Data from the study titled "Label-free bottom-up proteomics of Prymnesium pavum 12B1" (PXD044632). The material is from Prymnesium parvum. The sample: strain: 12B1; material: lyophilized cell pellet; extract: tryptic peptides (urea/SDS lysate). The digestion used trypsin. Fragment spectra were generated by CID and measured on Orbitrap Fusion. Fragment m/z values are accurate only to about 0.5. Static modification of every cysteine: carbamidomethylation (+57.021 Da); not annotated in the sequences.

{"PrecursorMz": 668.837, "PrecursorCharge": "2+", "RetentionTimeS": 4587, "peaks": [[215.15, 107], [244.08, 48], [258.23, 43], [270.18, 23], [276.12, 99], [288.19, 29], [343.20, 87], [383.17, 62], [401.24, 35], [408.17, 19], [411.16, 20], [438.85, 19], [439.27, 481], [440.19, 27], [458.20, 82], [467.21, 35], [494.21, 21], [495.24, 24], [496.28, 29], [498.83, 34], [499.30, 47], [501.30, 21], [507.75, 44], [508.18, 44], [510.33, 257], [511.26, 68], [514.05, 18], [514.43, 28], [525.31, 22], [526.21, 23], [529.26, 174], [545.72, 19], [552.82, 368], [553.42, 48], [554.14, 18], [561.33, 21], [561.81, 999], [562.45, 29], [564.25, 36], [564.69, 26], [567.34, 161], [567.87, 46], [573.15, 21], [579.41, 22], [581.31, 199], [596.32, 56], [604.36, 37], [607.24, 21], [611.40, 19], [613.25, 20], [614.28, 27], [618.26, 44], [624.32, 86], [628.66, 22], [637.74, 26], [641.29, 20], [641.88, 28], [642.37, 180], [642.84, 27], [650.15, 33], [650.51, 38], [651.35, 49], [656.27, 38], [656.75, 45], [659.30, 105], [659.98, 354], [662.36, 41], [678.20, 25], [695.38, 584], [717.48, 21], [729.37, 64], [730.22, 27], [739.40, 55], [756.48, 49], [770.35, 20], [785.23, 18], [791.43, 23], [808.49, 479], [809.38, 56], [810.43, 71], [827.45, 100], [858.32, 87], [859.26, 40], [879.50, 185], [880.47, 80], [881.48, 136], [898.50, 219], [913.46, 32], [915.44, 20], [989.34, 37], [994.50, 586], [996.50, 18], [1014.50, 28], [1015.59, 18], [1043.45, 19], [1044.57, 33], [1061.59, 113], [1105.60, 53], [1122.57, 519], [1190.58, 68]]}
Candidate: TLQDALNAAYEK (confidence 99%)
Modifications: none | Monoisotopic mass: 1335.6670 Da | Backbone bonds with an ion: 10 of 11 | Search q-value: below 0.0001 | Protein's organism: Prymnesium parvum | Residues the ladder does not order: T1-L2
Fragment annotation: 276.12: y2 | 439.27: y3 | 510.33: y4 | 581.31: y5 | 695.38: y6 | 808.49: y7 | 879.50: y8 | 994.50: y9 | 1122.57: y10 | 561.81: y10++ | 215.15: b2 | 343.20: b3 | 458.20: b4 | 529.26: b5 | 642.37: b6 | 756.48: b7 | 827.45: b8 | 898.50: b9 | 1061.59: b10 | 1190.58: b11 | 258.23: y2-H2O | 564.25: y5-NH3 | 791.43: y7-NH3 | 1105.60: y10-NH3 | 552.82: y10-H2O++ | 624.32: b6-H2O | 739.40: b7-NH3 | 810.43: b8-NH3 | 881.48: b9-NH3 | 1044.57: b10-NH3 | 501.30: a5 | 659.98: prec-H2O++